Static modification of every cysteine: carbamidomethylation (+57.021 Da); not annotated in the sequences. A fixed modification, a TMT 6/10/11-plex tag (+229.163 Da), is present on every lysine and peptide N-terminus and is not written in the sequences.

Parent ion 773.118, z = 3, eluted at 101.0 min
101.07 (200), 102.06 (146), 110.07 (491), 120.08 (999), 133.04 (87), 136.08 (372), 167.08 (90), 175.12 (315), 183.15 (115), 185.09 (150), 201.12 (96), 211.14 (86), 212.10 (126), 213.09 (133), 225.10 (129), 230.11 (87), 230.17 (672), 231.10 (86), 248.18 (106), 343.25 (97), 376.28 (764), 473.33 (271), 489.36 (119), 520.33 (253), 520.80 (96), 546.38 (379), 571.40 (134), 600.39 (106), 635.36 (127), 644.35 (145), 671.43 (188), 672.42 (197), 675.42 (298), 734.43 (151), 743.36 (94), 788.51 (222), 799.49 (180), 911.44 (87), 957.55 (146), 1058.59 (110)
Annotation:
mz,ion
101.07,imm Q
102.06,imm E
230.17,whole tag
343.25,b1
376.28,y1
489.36,y2
546.38,y3
600.39,b4
671.43,b5
675.42,y4
788.51,y5
799.49,b6
957.55,b8
1058.59,b9
Ranking:
- LSLGAQGTTQTEILEGLK (very strong, 99%)
Modified residues: only the fixed ones
Formula: C96[13C]8H179N23[15N]2O33
Share of listed intensity explained: 42%
Bond coverage: 11 of 17
Observed mass: 2316.332 Da
Specificity: one end was not made by the enzyme
Residues the ladder does not order: S2-G4, G7-T8, Q10-I13

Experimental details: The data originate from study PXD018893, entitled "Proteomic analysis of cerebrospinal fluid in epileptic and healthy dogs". Sample species: Canis lupus familiaris. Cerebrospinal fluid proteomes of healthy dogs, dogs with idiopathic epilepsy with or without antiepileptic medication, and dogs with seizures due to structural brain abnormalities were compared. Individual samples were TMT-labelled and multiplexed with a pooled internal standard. CSF proteins (35 µg) reduced, alkylated, acetone-precipitated, trypsin-digested, TMT sixplex labelled with pooled internal standard; nanoLC on 50 cm PepMap C18, 120 min gradient, Q Exactive Plus positive mode DDA Top8 with HCD. Conditions of this sample: material: cerebrospinal fluid. Peptides were produced with trypsin as the protease. Acquired on Q Exactive Plus.